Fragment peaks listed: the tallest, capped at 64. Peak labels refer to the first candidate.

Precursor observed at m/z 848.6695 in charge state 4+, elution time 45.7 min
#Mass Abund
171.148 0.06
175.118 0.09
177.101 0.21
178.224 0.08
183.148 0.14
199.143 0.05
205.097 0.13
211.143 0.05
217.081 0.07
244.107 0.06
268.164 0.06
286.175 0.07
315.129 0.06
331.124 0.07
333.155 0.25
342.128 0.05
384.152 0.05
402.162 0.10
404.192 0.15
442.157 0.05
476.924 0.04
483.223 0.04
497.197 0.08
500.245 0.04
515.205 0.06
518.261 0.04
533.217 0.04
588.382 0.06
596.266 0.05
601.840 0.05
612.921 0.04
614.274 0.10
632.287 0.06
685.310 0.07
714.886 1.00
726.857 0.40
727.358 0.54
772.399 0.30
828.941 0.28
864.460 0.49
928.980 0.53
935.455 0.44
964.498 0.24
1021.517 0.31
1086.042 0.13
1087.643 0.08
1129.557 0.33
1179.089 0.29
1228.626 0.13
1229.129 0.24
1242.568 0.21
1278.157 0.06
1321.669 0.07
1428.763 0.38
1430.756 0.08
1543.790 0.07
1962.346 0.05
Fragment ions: [(175.118, "y1 +R"), (588.382, "y5"), (1087.643, "y9"), (601.840, "y10^2+ +D"), (1428.763, "y12 +PE"), (714.886, "y12^2+"), (476.924, "y12^3+"), (1543.790, "y13 +D"), (772.399, "y13^2+"), (828.941, "y14^2+ +L"), (864.460, "y15^2+ +A"), (928.980, "y16^2+ +E"), (964.498, "y17^2+ +A"), (1021.517, "y18^2+ +N"), (1086.042, "y19^2+ +E"), (1129.557, "y20^2+ +S"), (1179.089, "y21^2+ +V"), (1228.626, "y22^2+ +V"), (1278.157, "y23^2+ +V"), (1321.669, "y24^2+ +S"), (205.097, "b2 +GF"), (333.155, "b3 +Q"), (404.192, "b4 +A"), (177.101, "a2"), (171.148, "internal VV-28"), (199.143, "internal VV"), (217.081, "internal SE"), (268.164, "internal SVV-18"), (286.175, "internal SVV"), (315.129, "internal ENA"), (331.124, "internal SEN"), (342.128, "internal DPE"), (402.162, "internal QASD"), (1229.129, "y22^2+ isotope")]
Putative IDs:
- GFQASDGSSVVVSENAEALDPEDLEKESVKVR, 0.99
Molecular formula: C143H231N39O56 | Theoretical neutral mass: 3390.6427 Da | Intensity explained: 70% | Protein's organism: Mycolicibacterium smegmatis | Precursor neutral mass: 3390.649 Da

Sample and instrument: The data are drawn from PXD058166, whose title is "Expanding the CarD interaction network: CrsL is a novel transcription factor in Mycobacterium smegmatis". The sample was sourced from Mycolicibacterium smegmatis. The sample: material: cells; genotype: ApeB-FLAG; treatment: anhydrotetracycline induction; dose: 10 ng/mL anhydrotetracycline; time: stationary phase (24 h); medium: Middlebrook 7H9 with 0.2% glycerol and 0.05% Tween 80; extract: anti-FLAG immunoprecipitation eluate. The protease here was trypsin. Mass spectrometer: Orbitrap Fusion Lumos. Fragmentation method: HCD.